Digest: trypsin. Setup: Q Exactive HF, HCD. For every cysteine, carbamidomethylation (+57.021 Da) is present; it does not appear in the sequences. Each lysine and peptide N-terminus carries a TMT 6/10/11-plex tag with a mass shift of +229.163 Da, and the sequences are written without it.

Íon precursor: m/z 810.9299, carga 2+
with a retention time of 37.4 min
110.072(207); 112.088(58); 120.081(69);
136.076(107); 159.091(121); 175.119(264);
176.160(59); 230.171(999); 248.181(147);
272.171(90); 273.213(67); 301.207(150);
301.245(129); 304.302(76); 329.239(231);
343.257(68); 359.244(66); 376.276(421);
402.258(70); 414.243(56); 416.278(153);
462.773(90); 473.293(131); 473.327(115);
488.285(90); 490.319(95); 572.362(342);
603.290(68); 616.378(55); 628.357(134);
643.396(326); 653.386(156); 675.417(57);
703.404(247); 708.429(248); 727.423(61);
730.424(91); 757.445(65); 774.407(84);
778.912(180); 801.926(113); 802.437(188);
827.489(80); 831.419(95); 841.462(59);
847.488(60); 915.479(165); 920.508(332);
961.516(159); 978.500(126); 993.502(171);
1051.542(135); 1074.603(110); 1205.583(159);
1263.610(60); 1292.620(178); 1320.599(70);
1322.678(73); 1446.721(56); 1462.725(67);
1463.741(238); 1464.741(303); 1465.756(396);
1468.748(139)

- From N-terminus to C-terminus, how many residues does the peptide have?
  Residues: 12.

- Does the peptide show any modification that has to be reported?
  No modifications to list.

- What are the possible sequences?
  VSPDVNYEELAR (prob. 99%)

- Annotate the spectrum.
  175.119 (y1) | 359.244 (y3) | 488.285 (y4) | 993.502 (y8) | 1205.583 (y10) | 603.290 (y10++) | 1292.620 (y11) | 329.239 (b1) | 416.278 (b2) | 628.357 (b4) | 727.423 (b5) | 841.462 (b6) | 1446.721 (b11) | 301.245 (a1) | 801.926 (parent-H2O++) | 112.088 (imm. R-NH3) | 136.076 (imm. Y) | 230.171 (tag ion)